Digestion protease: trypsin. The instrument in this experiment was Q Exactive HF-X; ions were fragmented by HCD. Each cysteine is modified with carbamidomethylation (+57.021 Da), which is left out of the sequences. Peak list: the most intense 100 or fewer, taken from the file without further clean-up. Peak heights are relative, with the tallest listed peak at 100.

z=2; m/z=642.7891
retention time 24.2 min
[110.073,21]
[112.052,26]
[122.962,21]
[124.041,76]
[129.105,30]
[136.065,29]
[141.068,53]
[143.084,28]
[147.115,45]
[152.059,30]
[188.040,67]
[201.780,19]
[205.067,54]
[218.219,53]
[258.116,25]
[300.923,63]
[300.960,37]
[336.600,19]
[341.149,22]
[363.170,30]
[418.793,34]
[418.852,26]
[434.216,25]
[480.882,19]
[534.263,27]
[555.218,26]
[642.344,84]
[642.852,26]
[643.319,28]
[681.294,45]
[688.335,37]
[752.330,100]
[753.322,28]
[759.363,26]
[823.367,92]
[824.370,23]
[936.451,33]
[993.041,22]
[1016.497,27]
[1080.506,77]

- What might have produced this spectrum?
  GM[+15.9949]GSLAAM[+15.9949]ENGSK - 0.99

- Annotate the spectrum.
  {"129.11": "y1-H2O", "141.07": "b2-CH4SO", "147.12": "y1", "205.07": "b2", "341.15": "y6++", "534.26": "y5", "681.29": "y6", "688.34": "y7-CH4SO", "752.33": "y7", "823.37": "y8", "824.37": "y8 iso1", "936.45": "y9", "1080.51": "y11"}

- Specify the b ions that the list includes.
  b2.

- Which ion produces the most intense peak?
  For m/z 752.330, the assignment is y7: the last 7 residues (AMENGSK), charge 1+.